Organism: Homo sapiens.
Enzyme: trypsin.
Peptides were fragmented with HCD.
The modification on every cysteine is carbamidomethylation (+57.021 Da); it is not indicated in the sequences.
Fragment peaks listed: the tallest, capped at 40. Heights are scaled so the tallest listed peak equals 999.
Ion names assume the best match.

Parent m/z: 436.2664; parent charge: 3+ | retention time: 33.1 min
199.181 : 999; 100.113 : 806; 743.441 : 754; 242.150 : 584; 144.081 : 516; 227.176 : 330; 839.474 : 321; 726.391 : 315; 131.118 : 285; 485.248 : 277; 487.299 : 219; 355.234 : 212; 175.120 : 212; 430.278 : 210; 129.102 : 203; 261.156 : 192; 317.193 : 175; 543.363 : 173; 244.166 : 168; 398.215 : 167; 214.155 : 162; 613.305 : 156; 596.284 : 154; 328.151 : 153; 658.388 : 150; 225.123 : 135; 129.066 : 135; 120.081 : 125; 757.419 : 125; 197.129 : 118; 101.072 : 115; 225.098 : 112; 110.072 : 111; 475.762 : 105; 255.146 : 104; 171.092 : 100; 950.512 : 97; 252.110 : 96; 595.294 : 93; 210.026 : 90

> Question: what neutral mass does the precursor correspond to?
A neutral mass of 1305.777 Da follows from (m/z − 1.00728) × 3.

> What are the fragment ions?
y(2) (261.156); y(3) (398.215); y(4) (485.248); y(5) (613.305); y(6) (726.391); y(7) (839.474); b(2) (227.176); y(1)-18 (129.102); y(5)-18 (595.294); y(5)-17 (596.284); y(8)-17 (950.512); y(8)-17(2+) (475.762); a(2) (199.181); internal IIQ (355.234); immonium Q (101.072); immonium H (110.072)

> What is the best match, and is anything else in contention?
1. IIIQILQSHNK [99%]

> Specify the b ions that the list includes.
b2.

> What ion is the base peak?
m/z 199.181 is identified as a(2), representing the first 2 residues (II), charge 1+, minus CO.

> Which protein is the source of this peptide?
Potassium channel subfamily U member 1 (KCNU1, A8MYU2), residues 445 to 455.